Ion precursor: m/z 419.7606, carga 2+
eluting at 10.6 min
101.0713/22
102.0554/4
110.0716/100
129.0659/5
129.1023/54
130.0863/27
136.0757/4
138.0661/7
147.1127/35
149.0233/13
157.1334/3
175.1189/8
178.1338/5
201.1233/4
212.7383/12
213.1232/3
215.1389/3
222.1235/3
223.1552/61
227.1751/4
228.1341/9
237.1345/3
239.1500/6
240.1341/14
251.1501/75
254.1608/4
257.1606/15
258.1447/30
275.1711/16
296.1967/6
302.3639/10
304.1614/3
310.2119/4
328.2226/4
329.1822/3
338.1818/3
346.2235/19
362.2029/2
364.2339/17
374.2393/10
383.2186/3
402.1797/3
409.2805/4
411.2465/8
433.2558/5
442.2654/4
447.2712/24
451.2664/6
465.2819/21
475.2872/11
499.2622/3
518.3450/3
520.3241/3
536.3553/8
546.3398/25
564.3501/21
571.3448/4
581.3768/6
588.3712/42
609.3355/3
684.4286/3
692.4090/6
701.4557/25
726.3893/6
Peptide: HLITVQK
Confidence: secure, 99%
Could also be: n/a
Mods: none
Formula: C38H67N11O10
Intensity explained: 82%
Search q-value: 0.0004
Species: Legionella pneumophila
Neutral mass: 837.507 Da
Stretches of unproven order: none
Annotated peaks: Q immonium at 101.0713, H immonium at 110.0716, y1-H2O at 129.1023, y1-NH3 at 130.0863, y1 at 147.1127, TV internal at 201.1233, IT internal at 215.1389, a2 at 223.1552, LI internal at 227.1751, VQ internal at 228.1341, b2 at 251.1501, y2-H2O at 257.1606, y2-NH3 at 258.1447, y2 at 275.1711, LIT-H2O internal at 310.2119, LIT internal at 328.2226, TVQ internal at 329.1822, b3-H2O at 346.2235, b3 at 364.2339, y3 at 374.2393, prec-NH3^2 at 411.2465, ITVQ internal at 442.2654, b4-H2O at 447.2712, b4 at 465.2819, y4 at 475.2872, a5 at 536.3553, b5-H2O at 546.3398, b5 at 564.3501, y5-NH3 at 571.3448, y5 at 588.3712, y6-NH3 at 684.4286, b6 at 692.4090, y6 at 701.4557

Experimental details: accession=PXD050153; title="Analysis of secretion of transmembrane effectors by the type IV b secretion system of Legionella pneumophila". The origin of the sample is Legionella pneumophila. Proteins were cut into peptides with trypsin. Fragmentation: HCD; instrument: Q Exactive.